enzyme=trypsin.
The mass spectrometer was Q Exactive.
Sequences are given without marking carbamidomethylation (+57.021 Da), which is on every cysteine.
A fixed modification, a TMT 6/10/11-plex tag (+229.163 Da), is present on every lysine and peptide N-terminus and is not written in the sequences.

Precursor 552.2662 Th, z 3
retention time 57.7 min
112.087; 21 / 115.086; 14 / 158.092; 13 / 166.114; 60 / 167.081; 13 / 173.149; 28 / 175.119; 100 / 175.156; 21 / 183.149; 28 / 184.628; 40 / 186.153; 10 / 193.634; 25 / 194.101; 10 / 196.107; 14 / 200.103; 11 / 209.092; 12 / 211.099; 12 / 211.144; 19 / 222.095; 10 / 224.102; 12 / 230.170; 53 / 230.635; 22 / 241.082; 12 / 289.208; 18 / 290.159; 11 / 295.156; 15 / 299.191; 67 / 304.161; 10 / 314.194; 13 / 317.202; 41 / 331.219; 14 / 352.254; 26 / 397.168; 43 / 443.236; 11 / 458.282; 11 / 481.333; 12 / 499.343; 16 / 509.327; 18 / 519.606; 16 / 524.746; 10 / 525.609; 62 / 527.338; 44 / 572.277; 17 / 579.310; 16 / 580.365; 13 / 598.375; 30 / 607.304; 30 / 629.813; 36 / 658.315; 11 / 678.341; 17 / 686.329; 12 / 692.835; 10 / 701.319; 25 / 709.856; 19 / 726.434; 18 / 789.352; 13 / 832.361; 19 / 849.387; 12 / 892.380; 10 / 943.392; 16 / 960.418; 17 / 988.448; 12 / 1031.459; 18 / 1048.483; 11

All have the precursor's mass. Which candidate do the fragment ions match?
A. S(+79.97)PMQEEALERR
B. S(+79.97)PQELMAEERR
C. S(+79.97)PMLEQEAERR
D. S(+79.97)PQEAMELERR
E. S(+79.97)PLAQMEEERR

Final answer: E, S(+79.97)PLAQMEEERR.

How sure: firm
Fragment ions:
- 175.12: y1+
- 166.11: y2++
- 230.17: intact tag
- 397.17: b1+
- 629.81: y10++
- 607.30: b3+
- 183.15: int. PL-CO
- 701.32: y5-NH3+
- 230.64: y3++
- 112.09: R-NH3 immonium
- 211.14: int. PL
- 832.36: y6-NH3+
- 1031.46: y8-NH3+
- 509.33: b3-H3PO4+
- 678.34: b4+
- 572.28: y4-NH3+
- 960.42: y7-NH3+
- 519.61: prec-H3PO4+++
- 579.31: a3+
- 295.16: y4++
- 331.22: y2+
- 580.37: b4-H3PO4+
- 158.09: y1-NH3+
- 314.19: y2-NH3+
- 849.39: y6+
- 200.10: int. AQ
- 443.24: y3-NH3+
- 1048.48: y8+
- 524.75: y8++